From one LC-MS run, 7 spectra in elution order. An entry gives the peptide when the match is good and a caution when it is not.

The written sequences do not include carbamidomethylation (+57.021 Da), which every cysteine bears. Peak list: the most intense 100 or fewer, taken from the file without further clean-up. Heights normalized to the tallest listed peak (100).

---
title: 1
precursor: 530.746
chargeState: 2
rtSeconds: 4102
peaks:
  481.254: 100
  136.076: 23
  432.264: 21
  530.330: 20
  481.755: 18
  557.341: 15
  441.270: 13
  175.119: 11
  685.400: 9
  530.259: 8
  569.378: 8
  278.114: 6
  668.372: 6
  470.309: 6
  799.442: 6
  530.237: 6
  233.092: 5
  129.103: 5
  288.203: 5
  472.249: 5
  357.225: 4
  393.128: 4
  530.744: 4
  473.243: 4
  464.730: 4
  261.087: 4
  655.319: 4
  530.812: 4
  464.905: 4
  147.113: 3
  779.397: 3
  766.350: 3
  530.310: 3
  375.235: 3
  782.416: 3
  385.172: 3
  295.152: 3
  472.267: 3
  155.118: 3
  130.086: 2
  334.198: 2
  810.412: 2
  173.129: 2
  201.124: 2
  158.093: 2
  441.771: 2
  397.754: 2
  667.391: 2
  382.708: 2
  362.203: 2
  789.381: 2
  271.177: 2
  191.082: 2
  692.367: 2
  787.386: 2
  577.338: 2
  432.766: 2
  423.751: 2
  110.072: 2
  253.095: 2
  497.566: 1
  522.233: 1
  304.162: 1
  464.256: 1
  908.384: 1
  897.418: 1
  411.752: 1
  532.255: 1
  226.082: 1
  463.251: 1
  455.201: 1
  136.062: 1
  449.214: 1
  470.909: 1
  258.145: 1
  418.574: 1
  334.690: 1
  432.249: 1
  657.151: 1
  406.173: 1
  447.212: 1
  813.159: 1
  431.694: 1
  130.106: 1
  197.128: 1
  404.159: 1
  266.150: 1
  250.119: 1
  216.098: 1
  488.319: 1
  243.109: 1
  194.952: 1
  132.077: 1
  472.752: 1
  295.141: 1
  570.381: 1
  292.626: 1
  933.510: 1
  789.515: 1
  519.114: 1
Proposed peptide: YNQSIS[Phospho]LR - 75%; or YNQS[Phospho]ISLR - 20%
The doubt is over which residue is modified.
Fragment ions, assuming the first: y1 = 175.119, y2 = 288.203, y3 = 455.201, y5 = 655.319, y7 = 897.418, y7++ = 449.214, b2 = 278.114, b3 = 406.173, y1-NH3 = 158.093, y2-NH3 = 271.177, y3-H3PO4 = 357.225, y4-H3PO4 = 470.309, y5-H3PO4 = 557.341, y6-H3PO4 = 685.400, y6-NH3 = 766.350, y7-H3PO4 = 799.442, b2-NH3 = 261.087, a2 = 250.119, prec-NH3++ = 522.233, prec++ = 530.744, Imm-Y = 136.076

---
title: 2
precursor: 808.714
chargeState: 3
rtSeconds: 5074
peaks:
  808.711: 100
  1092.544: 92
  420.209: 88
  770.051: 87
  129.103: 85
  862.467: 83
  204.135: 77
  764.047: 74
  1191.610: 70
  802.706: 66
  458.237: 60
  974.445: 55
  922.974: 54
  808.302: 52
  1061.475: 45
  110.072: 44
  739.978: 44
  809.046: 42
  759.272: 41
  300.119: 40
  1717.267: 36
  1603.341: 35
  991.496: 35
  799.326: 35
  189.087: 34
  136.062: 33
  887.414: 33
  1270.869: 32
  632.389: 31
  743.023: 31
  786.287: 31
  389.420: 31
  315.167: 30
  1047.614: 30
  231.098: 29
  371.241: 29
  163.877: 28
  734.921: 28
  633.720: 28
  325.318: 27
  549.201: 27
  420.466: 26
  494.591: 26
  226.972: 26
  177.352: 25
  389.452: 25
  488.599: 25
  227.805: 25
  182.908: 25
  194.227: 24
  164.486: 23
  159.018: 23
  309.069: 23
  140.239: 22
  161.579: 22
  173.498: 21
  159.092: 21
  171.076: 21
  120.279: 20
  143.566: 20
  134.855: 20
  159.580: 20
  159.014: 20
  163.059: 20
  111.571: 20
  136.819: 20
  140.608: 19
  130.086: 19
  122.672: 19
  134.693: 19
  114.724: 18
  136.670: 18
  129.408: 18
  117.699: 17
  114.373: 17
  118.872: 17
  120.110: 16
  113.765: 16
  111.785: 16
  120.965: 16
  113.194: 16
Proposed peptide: ESTESS[Phospho]PGKHLVTSEELISEGK - 50%; or ES[Phospho]TESSPGKHLVTSEELISEGK - 20%; or ESTES[Phospho]SPGKHLVTSEELISEGK - 10%; or EST[Phospho]ESSPGKHLVTSEELISEGK - 10%
The doubt is over which residue is modified.
Fragment ions, assuming the first: y2 = 204.135, y4 = 420.209, y9 = 991.496, y10 = 1092.544, y11 = 1191.610, y16++ = 862.467, y1-H2O = 129.103, y1-NH3 = 130.086, y3-H2O = 315.167, b3-H2O = 300.119, a2 = 189.087, prec-H2O+++ = 802.706, prec+++ = 808.711, PGKHLV internal = 632.389, Imm-H = 110.072, prec+++ isotope = 809.046

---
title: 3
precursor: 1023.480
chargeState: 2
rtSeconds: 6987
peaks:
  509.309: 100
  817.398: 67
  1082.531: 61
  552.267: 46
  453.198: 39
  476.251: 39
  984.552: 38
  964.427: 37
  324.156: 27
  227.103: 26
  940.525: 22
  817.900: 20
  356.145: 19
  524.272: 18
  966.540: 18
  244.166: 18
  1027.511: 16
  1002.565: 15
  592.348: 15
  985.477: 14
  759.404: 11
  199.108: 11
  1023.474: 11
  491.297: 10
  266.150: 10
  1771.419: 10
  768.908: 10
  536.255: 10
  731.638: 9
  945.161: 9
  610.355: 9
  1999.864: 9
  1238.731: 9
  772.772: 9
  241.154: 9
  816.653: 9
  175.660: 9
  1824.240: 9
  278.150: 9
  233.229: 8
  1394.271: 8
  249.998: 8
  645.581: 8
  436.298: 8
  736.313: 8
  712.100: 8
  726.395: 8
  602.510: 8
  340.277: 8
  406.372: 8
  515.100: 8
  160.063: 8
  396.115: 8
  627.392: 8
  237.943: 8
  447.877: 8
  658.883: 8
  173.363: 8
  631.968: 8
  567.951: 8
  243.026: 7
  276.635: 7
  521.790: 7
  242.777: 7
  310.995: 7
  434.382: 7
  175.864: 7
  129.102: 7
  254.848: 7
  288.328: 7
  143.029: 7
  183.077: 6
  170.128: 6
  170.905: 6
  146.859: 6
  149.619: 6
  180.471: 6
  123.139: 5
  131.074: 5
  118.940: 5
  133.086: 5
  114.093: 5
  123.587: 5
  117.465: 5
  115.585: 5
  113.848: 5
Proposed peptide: EGPEPPEEVPPPTT[Phospho]PPAPK - 55%; or EGPEPPEEVPPPT[Phospho]TPPAPK - 35%
The doubt is over which residue is modified.
Fragment ions, assuming the first: y2 = 244.166, y5 = 509.309, y9 = 985.477, y10 = 1082.531, y15++ = 817.398, b7 = 736.313, b9 = 964.427, y1-H2O = 129.102, y6-H3PO4 = 592.348, y10-H3PO4 = 984.552, prec++ = 1023.474, PPA internal = 266.150, PEP internal = 324.156, PEE internal = 356.145, EPPE internal = 453.198, PPEEV internal = 552.267, y15++ isotope = 817.900

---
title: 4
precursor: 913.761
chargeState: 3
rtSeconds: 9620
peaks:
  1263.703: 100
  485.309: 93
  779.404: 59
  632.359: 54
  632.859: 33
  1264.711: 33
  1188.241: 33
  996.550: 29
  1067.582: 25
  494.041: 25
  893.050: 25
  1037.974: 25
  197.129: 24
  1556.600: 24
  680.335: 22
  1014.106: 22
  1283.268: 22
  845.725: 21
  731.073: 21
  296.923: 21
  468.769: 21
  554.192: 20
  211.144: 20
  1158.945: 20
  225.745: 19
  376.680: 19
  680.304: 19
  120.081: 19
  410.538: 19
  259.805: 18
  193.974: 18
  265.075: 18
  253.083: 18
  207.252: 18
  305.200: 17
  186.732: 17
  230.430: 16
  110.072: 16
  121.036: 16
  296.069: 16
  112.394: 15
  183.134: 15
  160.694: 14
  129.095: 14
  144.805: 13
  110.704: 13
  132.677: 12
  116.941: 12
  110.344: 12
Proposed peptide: DSAS[Phospho]PSTSSFCLGVPVATSSHVPIQK - 45%; or DS[Phospho]ASPSTSSFCLGVPVATSSHVPIQK - 5%
The doubt is over which residue is modified.
Fragment ions, assuming the first: y4 = 485.309, y9 = 996.550, y10 = 1067.582, y12 = 1263.703, y12++ = 632.359, Imm-H = 110.072, Imm-F = 120.081, y12++ isotope = 632.859, y12 isotope = 1264.711

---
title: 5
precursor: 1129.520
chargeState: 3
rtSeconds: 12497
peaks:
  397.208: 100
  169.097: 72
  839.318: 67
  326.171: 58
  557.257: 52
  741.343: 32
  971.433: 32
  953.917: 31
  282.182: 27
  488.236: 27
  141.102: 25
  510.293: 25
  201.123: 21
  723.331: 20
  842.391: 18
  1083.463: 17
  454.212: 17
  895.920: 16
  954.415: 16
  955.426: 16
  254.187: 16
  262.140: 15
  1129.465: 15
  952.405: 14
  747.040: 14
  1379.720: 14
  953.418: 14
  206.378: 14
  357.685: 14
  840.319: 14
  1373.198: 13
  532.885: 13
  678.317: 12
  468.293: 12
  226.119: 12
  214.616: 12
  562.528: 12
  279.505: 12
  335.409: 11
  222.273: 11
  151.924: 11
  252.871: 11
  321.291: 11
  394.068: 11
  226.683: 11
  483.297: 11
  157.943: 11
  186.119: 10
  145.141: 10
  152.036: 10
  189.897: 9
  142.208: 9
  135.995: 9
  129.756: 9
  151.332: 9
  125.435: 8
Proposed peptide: DLPAIPGVTSPTSDEPPMQASQSQLPSS[Phospho]PEDK - 85%
Fragment ions: y2 = 262.140, y4 = 488.236, y7 = 839.318, y8 = 952.405, y17++ = 953.917, b3 = 326.171, b4 = 397.208, b5 = 510.293, y5-H3PO4 = 557.257, y7-H3PO4 = 741.343, a2 = 201.123, PA-CO internal = 141.102, PA internal = 169.097, LPA internal = 282.182, PPMQ internal = 454.212, y7 isotope = 840.319, y17++ isotope = 954.415

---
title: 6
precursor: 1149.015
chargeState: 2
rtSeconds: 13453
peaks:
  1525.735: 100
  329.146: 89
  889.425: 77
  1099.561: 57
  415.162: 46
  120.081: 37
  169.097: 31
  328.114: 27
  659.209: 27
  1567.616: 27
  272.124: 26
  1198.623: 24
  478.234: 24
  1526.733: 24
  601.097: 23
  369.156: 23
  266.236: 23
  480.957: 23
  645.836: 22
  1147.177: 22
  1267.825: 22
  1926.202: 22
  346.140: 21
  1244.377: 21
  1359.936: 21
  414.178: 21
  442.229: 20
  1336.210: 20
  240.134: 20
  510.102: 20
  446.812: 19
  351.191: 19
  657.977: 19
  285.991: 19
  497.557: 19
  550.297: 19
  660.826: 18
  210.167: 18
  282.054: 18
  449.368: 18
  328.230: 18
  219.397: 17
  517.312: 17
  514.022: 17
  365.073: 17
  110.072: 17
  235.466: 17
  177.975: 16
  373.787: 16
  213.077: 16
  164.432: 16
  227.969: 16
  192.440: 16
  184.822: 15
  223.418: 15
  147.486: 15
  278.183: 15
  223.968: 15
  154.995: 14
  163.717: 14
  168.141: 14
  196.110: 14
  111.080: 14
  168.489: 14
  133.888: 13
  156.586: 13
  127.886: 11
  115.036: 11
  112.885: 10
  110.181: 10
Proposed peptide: QSS[Phospho]FEIPDDVPLPAGWEMAK - 55%; or QS[Phospho]SFEIPDDVPLPAGWEMAK - 35%
The doubt is over which residue is modified.
Fragment ions, assuming the first: y4 = 478.234, y8 = 889.425, y10 = 1099.561, y11 = 1198.623, y14 = 1525.735, b5 = 659.209, PDD internal = 328.114, Imm-F = 120.081, y14 isotope = 1526.733

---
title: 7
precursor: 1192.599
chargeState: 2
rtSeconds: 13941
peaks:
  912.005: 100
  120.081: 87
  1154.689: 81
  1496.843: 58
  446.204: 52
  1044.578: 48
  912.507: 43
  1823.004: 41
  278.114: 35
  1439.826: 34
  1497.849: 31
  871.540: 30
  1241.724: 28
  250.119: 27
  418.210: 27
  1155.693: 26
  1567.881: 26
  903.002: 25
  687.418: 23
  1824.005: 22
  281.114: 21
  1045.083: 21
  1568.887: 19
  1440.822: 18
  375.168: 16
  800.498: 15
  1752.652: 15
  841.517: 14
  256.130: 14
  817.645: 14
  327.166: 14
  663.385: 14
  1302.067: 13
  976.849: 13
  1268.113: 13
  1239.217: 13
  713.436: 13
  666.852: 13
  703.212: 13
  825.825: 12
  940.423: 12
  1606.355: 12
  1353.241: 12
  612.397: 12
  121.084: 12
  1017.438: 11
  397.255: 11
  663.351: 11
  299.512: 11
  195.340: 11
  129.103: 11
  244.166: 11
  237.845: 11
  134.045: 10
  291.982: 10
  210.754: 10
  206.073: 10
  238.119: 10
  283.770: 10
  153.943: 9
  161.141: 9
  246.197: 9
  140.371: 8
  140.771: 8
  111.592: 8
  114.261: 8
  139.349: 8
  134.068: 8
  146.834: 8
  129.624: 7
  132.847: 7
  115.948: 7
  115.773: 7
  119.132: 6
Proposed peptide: [Acetyl]-SS[Phospho]PPAPGTAGPTSPSVALTNLALR - 60%; or [Acetyl]-S[Phospho]SPPAPGTAGPTSPSVALTNLALR - 30%
The doubt is over which residue is modified.
Fragment ions, assuming the first: y6 = 687.418, y7 = 800.498, y8 = 871.540, y11 = 1154.689, y12 = 1241.724, y14 = 1439.826, y15 = 1496.843, y16 = 1567.881, y19 = 1823.004, y19++ = 912.005, y22++ = 1044.578, y19-H2O++ = 903.002, PGT-H2O internal = 238.119, PGT internal = 256.130, APGT internal = 327.166, y19++ isotope = 912.507, y22++ isotope = 1045.083, y11 isotope = 1155.693, y14 isotope = 1440.822, y15 isotope = 1497.849, y16 isotope = 1568.887, y19 isotope = 1824.005

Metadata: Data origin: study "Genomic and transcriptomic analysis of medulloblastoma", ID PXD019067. Origin (species): Mus musculus. Primary cerebellar neural progenitor cells, trypsin digestion, phosphopeptide analysis; nano-LC (EASY-nLC 1200, PepMap C18, 260 min gradient) on Orbitrap Fusion Lumos, data-dependent HCD MS/MS, label-free; PEAKS Studio 8.5. Protein cleavage by trypsin.